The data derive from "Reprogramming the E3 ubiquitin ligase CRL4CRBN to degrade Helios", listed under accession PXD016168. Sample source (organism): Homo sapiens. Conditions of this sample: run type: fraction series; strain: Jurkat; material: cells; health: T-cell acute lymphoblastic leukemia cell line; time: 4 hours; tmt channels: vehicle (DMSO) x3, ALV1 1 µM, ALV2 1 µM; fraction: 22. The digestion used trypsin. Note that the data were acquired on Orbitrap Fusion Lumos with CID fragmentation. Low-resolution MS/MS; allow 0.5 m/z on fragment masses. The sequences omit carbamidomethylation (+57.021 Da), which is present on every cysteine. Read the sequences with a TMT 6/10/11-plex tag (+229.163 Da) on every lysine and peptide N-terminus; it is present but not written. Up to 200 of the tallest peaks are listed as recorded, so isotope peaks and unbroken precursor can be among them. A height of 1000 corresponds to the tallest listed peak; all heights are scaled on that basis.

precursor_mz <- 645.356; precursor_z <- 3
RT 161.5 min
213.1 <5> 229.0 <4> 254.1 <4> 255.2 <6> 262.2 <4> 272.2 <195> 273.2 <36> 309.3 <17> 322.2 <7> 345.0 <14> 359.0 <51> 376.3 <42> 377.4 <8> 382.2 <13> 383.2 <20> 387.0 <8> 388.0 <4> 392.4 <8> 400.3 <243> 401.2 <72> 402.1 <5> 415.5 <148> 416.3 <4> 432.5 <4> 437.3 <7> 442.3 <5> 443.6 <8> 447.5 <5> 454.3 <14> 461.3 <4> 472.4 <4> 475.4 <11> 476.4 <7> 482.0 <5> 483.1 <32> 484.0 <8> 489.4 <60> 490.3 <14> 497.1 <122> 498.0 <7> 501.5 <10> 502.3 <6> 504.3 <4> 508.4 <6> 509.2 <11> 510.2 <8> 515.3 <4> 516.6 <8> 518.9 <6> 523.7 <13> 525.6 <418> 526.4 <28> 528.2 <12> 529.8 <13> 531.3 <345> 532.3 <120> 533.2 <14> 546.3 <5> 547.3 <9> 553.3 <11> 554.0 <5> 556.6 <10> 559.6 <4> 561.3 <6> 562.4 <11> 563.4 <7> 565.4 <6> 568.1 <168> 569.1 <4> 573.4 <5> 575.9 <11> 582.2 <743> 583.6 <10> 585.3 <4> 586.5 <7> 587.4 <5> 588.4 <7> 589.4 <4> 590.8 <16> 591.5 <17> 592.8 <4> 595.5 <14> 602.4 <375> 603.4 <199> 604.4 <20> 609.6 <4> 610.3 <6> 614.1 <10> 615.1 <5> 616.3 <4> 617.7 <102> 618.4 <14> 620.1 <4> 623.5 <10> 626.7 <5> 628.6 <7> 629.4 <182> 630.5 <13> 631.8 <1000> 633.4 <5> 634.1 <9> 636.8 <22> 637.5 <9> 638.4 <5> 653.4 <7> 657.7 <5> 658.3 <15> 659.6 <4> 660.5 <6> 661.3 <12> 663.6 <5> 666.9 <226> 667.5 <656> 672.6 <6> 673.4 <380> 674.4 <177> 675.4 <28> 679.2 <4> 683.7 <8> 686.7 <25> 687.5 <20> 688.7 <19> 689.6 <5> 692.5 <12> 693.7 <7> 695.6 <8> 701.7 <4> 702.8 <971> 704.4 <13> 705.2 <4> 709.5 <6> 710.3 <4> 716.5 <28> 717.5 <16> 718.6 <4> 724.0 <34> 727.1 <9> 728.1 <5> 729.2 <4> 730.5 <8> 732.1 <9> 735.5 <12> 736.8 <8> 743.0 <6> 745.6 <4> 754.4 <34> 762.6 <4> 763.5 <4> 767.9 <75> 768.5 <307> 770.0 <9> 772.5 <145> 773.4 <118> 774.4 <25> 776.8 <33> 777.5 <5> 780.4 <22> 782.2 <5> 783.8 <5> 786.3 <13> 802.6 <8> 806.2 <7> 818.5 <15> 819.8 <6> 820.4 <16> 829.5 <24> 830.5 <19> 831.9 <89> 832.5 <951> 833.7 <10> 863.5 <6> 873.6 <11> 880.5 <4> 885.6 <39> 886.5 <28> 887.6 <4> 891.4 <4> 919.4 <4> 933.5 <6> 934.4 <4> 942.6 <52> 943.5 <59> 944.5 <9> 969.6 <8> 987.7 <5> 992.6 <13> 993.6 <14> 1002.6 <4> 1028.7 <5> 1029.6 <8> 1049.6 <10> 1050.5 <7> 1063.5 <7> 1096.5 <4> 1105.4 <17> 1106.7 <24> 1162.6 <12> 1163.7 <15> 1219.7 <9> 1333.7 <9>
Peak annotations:
272.2  y2
359.0  b4 2+
383.2  y3-NH3
400.3  y3
401.2  y3 isotope
415.5  b5 2+
497.1  b6 2+
525.6  b7 2+
531.3  y4
532.3  y4 isotope
582.2  b8 2+
602.4  y5
631.8  b9 2+
666.9  b10 2+
673.4  y6
674.4  y6 isotope
702.8  b11 2+
716.5  b4
717.5  b4 isotope
767.9  b12 2+
772.5  y7
829.5  b5
831.9  b13 2+
885.6  y8
886.5  y8 isotope
942.6  y9
Candidate: SHYVLYGLVAAMQPR (99%)
Formula: C86[13C]4H141N22[15N]O22S | Monoisotopic mass: 1933.0447 Da | Bonds covered: 10 of 14 | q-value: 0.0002 | Source protein: 26S proteasome non-ATPase regulatory subunit 2 (PSMD2, Q13200) | Protein's organism: Homo sapiens | Measured neutral mass: 1933.046 Da | Order not fixed by the main ion series: S1-V4, P14-R15